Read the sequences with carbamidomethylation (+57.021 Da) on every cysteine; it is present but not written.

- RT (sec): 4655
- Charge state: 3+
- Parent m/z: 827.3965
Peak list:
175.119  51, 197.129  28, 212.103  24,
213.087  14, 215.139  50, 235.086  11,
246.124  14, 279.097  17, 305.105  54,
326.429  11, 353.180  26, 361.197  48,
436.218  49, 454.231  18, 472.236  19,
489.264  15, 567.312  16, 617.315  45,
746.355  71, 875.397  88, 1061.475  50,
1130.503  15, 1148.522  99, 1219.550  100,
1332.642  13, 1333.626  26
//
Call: ELQTLGEYDVIASWEEQQWR
Confidence in the match: almost certain
Mods: none
Formula: C111H162N28O37
Precursor error: +0.8 ppm
Explained intensity: 76%
Backbone bonds with an ion: 10 of 19
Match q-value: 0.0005
Source protein: Presequence protease, mitochondrial (SMACR_03974, A0A8S9A2H5)
Protein positions: 418-437
Precursor neutral mass: 2479.168 Da
Order taken from the database: E1-T4, L5-I11
Fragment assignments:
y1: 175.119
a2: 215.139
int YD: 279.097
b3-H2O: 353.180
y2: 361.197
b4-H2O: 454.231
b4: 472.236
y3: 489.264
b5-H2O: 567.312
y4: 617.315
y5: 746.355
y6: 875.397
y7: 1061.475
y8-H2O: 1130.503
y8: 1148.522
y9: 1219.550
b12: 1332.642

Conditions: The sample under study is from Sordaria macrospora. The study compares the proteomes of wild-type Sordaria macrospora sexual spores (ascospores) and vegetative mycelium to understand spore stress resistance. Three biological replicates per stage were analysed by label-free quantitative LC-MS after gel fractionation of each sample. Mycelium (liquid SWG, 4 days) or ascospores (solid SWG, 9-12 days) ground in liquid nitrogen, lysed; 12% SDS-PAGE lanes cut into 6 slices, in-gel digestion, C18 STAGE tips; nanoLC C18 on Q Exactive HF, data-dependent top-10 HCD. Sample details: genotype: wild type; medium: SWG medium. Digestion: trypsin. Instrument used: Q Exactive HF. Fragmentation used: HCD.